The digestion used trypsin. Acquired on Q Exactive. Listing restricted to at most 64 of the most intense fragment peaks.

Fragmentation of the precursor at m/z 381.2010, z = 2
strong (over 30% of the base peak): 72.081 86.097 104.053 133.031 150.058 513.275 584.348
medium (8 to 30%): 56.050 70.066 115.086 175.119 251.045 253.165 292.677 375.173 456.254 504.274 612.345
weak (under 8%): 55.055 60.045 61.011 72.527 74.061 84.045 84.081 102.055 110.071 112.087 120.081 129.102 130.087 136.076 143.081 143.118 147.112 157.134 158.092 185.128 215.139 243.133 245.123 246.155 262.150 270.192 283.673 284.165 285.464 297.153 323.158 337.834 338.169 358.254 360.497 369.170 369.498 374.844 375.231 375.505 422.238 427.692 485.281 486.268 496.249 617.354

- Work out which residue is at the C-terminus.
  Methionine, i.e. M.

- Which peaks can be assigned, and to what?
  y1 at 150.058 | b2 at 270.192 | b4 at 456.254 | b5 at 513.275 | b6 at 612.345 | b2-NH3 at 253.165 | b5-NH3 at 496.249 | a5 at 485.281 | a6 at 584.348 | immonium V at 72.081 | immonium L/I at 86.097 | immonium M at 104.053 | immonium R-NH3 at 112.087

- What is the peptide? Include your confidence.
  LRADGVM, probability 90%

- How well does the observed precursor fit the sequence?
  Theoretical m/z 381.2024; mass error -3.6 ppm.

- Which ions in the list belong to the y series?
  y1.

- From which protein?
  Uncharacterized protein (NITMOv2_3627, A0A0K2GGQ6), residues 326 to 332.